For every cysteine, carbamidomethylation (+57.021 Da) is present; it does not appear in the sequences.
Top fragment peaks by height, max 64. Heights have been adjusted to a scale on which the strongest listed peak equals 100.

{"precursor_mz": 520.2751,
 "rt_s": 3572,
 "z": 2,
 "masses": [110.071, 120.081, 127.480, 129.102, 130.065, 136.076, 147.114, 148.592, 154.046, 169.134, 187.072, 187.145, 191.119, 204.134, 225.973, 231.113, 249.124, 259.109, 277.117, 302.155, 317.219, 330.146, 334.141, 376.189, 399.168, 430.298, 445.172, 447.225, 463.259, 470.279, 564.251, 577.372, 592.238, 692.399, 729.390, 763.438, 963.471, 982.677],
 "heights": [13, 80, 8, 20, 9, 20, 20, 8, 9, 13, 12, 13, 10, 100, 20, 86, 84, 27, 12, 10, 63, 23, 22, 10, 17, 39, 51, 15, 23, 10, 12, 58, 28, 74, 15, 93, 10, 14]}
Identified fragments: 204.134 -> y2+, 763.438 -> y7+, 249.124 -> a2+, 120.081 -> imm. F, 692.399 -> y6+, 317.219 -> y3+, 577.372 -> y5+, 445.172 -> b4-H2O+, 430.298 -> y4+, 592.238 -> b5-H2O+, 259.109 -> b2-H2O+, 330.146 -> b3-H2O+, 334.141 -> int(FAD), 147.114 -> y1+, 129.102 -> y1-H2O+, 447.225 -> int(ADFL), 187.072 -> int(AD), 277.117 -> b2+, 376.189 -> int(DFL)
Likeliest peptide: EFADFLLGK [0.99]
Modified residues: none
Share of listed intensity explained: 72%
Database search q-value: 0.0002

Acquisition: The sample was sourced from Scophthalmus maximus. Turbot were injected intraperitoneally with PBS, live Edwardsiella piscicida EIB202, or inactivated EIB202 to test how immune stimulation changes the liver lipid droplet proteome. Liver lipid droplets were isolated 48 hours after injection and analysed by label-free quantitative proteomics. The sample: material: liver lipid droplets; time: 48 hours post-injection; treatment: PBS injection (control). The digest was prepared with trypsin. MS/MS on Q Exactive HF, fragmentation by HCD.